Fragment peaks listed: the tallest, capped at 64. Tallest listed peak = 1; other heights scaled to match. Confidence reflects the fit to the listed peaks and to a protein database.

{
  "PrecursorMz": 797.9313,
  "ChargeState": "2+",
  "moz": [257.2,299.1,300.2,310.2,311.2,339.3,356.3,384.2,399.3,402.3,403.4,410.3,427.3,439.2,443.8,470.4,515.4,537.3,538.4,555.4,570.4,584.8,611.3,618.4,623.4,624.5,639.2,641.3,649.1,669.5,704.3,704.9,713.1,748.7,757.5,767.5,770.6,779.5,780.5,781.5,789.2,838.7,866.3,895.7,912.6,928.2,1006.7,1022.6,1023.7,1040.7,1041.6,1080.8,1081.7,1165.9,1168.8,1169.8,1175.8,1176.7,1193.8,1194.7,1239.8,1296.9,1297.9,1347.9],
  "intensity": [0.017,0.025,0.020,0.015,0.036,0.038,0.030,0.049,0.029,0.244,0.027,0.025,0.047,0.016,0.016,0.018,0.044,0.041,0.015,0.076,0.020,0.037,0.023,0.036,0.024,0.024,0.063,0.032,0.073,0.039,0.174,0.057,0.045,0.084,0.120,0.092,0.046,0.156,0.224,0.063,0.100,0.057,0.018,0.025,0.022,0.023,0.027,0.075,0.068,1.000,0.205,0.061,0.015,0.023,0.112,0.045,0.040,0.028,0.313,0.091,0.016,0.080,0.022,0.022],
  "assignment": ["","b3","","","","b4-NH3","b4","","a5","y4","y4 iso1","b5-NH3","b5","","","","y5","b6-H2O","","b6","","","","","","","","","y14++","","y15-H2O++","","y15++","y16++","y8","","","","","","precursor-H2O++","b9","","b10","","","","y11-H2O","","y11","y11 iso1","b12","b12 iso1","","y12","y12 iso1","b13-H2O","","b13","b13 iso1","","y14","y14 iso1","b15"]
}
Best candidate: VAQGAKPGEGGQLPGTK
Confidence: 0.99
Chemical formula: C68H115N21O23; Monoisotopic mass: 1593.8475 Da; Error: +0.4 ppm; Intensity explained: 71%; Protein match: Glutamate synthase, large subunit (gltB, A0A0H3KEH4); Order not shown by the fragments: P7-E9, G11-Q12, P14-G15, T16-K17

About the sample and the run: The sample derives from Staphylococcus aureus subsp. aureus str. Newman. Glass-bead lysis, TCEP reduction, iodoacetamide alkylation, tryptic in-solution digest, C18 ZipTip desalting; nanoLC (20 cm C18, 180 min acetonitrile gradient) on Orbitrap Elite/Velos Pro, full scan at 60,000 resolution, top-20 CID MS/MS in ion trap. Sample conditions: strain: Newman; material: cells; medium: chemically defined medium without methionine; treatment: methionine addition after methionine deprivation; dose: 10 mM methionine. The digesting enzyme was trypsin. Fragment masses are of low resolution, good to about 0.5 m/z.